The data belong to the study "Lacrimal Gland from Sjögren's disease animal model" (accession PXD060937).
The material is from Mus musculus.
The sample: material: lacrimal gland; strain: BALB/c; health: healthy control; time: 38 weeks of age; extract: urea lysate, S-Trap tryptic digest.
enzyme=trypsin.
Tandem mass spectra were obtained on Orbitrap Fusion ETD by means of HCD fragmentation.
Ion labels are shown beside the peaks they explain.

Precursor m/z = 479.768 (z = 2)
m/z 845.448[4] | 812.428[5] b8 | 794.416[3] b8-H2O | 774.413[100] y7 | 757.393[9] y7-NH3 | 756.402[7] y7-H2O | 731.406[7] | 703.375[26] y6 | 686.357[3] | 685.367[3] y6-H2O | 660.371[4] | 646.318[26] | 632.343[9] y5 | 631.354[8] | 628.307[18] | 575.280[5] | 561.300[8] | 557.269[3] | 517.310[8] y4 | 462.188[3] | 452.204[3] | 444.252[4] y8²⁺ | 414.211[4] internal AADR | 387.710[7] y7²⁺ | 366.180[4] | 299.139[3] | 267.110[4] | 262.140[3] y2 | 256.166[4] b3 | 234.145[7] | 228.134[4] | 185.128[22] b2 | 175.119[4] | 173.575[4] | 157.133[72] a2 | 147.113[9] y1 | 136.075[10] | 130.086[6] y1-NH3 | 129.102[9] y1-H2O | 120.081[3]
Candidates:
1) AIAADRVDK: 0.99
Modified residues: none | Explained intensity: 70% | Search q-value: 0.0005 | Cleavage: one end was not made by the enzyme | Residues whose order the peaks leave open: R6-V7